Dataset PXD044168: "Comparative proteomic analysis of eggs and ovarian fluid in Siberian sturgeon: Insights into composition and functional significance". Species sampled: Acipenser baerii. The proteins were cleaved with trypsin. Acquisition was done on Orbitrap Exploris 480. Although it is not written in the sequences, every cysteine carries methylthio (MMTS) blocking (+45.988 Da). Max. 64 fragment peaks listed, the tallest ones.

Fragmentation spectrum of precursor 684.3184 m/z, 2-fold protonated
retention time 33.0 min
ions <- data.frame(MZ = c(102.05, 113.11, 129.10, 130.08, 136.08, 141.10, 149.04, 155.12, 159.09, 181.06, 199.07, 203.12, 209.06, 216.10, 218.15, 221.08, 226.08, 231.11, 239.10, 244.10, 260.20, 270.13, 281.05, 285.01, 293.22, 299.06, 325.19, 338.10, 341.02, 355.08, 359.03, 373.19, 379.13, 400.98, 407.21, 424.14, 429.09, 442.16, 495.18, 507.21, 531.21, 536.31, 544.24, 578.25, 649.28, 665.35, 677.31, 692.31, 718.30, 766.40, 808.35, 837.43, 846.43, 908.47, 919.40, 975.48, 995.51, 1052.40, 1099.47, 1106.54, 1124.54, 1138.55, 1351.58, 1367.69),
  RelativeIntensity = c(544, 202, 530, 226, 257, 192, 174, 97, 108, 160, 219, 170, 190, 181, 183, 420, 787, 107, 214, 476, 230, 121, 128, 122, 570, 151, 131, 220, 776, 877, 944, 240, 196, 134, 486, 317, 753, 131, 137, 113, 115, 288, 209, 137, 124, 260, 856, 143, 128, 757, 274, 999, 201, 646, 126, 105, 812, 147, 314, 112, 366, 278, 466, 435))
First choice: ENESAATEEFIK
Confidence: 0.99
Runners-up: -
Modified residues: none
Calculated monoisotopic mass: 1366.6252 Da
Error: -2.2 ppm
Intensity explained: 27%
Bond coverage: 8 of 11
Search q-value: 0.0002
Observed mass: 1366.622 Da
Order not shown by the fragments: E1-N2, E9-F10, I11-K12
Assigned peaks: 102.05 -> a1 | 216.10 -> a2 | 260.20 -> y2 | 442.16 -> b4-H2O | 507.21 -> internal TEEF | 531.21 -> b5 | 536.31 -> y4 | 665.35 -> y5 | 766.40 -> y6 | 837.43 -> y7 | 908.47 -> y8 | 995.51 -> y9 | 1106.54 -> y10-H2O | 1124.54 -> y10